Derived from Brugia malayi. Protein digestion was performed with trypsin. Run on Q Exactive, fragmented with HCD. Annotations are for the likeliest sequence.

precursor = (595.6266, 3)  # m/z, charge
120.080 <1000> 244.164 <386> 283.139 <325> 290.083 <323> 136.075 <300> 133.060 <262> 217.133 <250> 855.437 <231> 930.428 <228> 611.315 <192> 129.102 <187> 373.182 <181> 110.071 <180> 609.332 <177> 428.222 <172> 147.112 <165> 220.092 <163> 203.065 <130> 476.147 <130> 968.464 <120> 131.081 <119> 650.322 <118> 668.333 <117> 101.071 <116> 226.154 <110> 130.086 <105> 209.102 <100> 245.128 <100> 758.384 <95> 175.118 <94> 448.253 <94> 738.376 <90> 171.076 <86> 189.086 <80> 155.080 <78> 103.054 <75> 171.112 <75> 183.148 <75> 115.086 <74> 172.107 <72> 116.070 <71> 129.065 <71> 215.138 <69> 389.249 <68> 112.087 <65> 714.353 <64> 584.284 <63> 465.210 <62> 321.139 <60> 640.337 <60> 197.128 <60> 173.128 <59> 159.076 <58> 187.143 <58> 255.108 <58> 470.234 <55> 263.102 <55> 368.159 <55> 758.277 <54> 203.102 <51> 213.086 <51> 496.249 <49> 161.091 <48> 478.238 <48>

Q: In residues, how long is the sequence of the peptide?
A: 15 residues.

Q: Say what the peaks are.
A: 147.112 y1 | 244.164 y2 | 448.253 y4 | 611.315 y5 | 758.384 y6 | 855.437 y7 | 428.222 y7(2+) | 373.182 b3 | 470.234 b4 | 668.333 b6 | 930.428 b8 | 129.102 y1-H2O | 130.086 y1-NH3 | 226.154 y2-H2O | 650.322 b6-H2O | 189.086 a2 | 640.337 a6 | 213.086 int. DP | 217.133 int. PF-CO | 245.128 int. PF | 263.102 int. FD | 368.159 int. FYG | 465.210 int. PFYG | 112.087 imm R-NH3 | 120.080 imm F | 136.075 imm Y

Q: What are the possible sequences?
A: TDRPPTFDPFYGFPK
Est. probability: 0.99

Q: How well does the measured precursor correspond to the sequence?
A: Calc. m/z 595.6263, error +0.6 ppm.